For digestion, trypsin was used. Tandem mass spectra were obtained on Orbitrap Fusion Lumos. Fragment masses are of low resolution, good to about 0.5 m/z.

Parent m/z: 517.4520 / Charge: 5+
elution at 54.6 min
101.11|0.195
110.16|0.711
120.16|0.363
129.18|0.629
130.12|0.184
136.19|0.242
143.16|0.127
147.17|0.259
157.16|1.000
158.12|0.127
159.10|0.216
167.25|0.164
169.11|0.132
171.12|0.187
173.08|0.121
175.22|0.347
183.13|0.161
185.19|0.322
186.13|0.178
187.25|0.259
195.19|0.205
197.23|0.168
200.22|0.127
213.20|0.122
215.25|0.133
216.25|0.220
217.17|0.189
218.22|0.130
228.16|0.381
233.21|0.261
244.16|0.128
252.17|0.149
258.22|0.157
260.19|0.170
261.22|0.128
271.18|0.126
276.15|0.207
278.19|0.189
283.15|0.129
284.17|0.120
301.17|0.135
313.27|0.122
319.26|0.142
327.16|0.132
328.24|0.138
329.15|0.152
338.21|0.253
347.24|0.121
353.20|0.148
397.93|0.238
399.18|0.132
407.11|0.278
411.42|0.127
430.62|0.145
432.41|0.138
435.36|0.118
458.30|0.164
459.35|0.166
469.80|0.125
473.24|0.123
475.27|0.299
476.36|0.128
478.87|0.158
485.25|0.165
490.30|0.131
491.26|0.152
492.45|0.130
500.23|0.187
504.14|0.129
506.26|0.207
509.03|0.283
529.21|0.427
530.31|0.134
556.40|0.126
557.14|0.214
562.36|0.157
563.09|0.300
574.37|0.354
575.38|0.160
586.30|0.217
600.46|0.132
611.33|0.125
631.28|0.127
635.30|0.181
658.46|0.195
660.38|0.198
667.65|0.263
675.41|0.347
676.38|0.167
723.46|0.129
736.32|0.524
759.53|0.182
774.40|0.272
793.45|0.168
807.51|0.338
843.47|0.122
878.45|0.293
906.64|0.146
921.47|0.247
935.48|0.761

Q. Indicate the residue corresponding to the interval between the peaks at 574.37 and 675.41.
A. Here the gap is 101.04, a match for threonine (T) with its residue mass of 101.05.

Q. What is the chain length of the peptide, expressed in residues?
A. A total of 24 residues.

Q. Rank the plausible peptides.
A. ALQTDAGQLTGGHYDVSGHTVHYR
Confidence: 0.99

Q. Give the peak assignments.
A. 110.16 is imm H | 136.19 is imm Y | 157.16 is a2+ or y1-H2O+ | 175.22 is y1+ | 185.19 is b2+ | 313.27 is b3+ | 338.21 is y2+ | 458.30 is y3-NH3+ | 475.27 is y3+ | 476.36 is y3+ 13C | 529.21 is b5+ or y14+++ | 574.37 is y4+ | 575.38 is y4+ 13C | 675.41 is y5+ | 676.38 is y5+ 13C | 736.32 is y12++ | 843.47 is y15++

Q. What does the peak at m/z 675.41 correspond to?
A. That peak, m/z 675.41, is y5+: the last 5 residues (TVHYR), charge 1+.

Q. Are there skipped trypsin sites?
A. No site was missed.